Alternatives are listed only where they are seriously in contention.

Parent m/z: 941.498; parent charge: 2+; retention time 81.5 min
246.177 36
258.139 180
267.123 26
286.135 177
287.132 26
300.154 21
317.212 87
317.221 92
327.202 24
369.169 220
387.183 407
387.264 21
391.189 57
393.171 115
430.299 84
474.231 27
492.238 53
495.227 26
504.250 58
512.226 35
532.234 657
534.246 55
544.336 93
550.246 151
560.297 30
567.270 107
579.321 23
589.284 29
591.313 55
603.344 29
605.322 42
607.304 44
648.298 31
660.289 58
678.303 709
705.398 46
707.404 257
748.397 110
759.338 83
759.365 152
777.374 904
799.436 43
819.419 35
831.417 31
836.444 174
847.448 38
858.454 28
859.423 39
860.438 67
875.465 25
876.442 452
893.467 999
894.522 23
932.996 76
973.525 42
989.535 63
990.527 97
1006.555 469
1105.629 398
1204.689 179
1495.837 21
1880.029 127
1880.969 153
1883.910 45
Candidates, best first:
1) [Carbamidomethyl]-DLTYQVVLGEYNLAVK, probability 75%
Precursor neutral mass: 1880.981 Da
Assigned peaks: 246.177 y(2), 317.221 y(3), 430.299 y(4), 544.336 y(5), 707.404 y(6), 836.444 y(7), 893.467 y(8), 1006.555 y(9), 1105.629 y(10), 1204.689 y(11), 1495.837 y(13), 748.397 y(13) 2+, 286.135 b(2), 387.183 b(3), 550.246 b(4), 678.303 b(5), 777.374 b(6), 876.442 b(7), 989.535 b(8), 819.419 y(7)-NH3, 875.465 y(8)-H2O, 369.169 b(3)-H2O, 532.234 b(4)-H2O, 660.289 b(5)-H2O, 759.365 b(6)-H2O, 859.423 b(7)-NH3, 258.139 a(2), 932.996 precursor-NH3 2+, 300.154 LGE internal, 327.202 QVV internal, 492.238 TYQV internal

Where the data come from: Cleaved with trypsin.